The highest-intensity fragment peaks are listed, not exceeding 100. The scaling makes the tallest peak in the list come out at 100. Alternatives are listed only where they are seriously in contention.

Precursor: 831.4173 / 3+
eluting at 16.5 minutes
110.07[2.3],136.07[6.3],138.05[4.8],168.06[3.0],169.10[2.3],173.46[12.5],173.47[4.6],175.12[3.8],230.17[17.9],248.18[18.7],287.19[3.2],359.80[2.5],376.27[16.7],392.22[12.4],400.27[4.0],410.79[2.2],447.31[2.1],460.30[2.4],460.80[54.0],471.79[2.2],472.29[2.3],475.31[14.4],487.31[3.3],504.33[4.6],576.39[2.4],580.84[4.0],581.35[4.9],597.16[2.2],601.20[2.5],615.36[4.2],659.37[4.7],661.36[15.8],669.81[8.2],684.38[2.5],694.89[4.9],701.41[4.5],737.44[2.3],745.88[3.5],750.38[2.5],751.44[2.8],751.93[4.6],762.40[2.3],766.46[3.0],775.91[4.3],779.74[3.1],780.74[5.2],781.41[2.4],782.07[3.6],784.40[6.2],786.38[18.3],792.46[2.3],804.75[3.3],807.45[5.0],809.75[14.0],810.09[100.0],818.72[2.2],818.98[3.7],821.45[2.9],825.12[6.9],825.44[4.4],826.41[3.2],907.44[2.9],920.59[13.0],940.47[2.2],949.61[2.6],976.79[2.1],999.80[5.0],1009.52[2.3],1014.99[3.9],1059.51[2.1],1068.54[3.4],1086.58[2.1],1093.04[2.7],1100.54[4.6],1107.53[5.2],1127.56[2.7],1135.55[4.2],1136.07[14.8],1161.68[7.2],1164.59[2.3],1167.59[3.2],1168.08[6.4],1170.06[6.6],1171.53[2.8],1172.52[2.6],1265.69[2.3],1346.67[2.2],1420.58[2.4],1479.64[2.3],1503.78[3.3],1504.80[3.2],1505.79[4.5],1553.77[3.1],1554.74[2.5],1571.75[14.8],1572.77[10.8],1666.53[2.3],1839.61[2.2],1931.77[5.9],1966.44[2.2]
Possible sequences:
#1 (+229.16)-GISQM(+15.99)YMDC(+57.02)PDESK(+229.16)K(+229.16) (0.99)
Modified residues: a TMT 6/10/11-plex tag on the N-terminus, oxidation on M5, carbamidomethylation on C9, a TMT 6/10/11-plex tag on K14 and a TMT 6/10/11-plex tag on K15; Elemental formula: C97[13C]12H177N22[15N]3O34S3; Theoretical neutral mass: 2491.2366 Da; Share of listed intensity explained: 35%; Backbone bonds with an ion: 11 of 14; Protein match: RNA helicase (CTHT_0052410, G0SDN5); Residues: 385-399; Measured neutral mass: 2491.230 Da; Residues the ladder does not order: M7-D8, P10-D11, S13-K14
Peak labels: 810.09 precursor-64^3, 230.17 cleaved tag, 376.27 y1, 661.36 y7^2, 475.31 y4^2, 1161.68 y6, 136.07 immonium Y, 784.40 y9^2, 1107.53 b8-64, 581.35 y6^2, 615.36 b4, 400.27 b2, 487.31 b3, 287.19 b1, 907.44 b6-18, 1171.53 b8, 949.61 y4, 1479.64 b11-64, 762.40 b5, 410.79 y3^2

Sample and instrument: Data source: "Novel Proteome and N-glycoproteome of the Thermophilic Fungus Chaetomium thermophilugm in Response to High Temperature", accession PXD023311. The material is from Thermochaetoides thermophila. Peptides were generated by digestion with trypsin. Precursors were fragmented using HCD; instrument: Q Exactive Plus.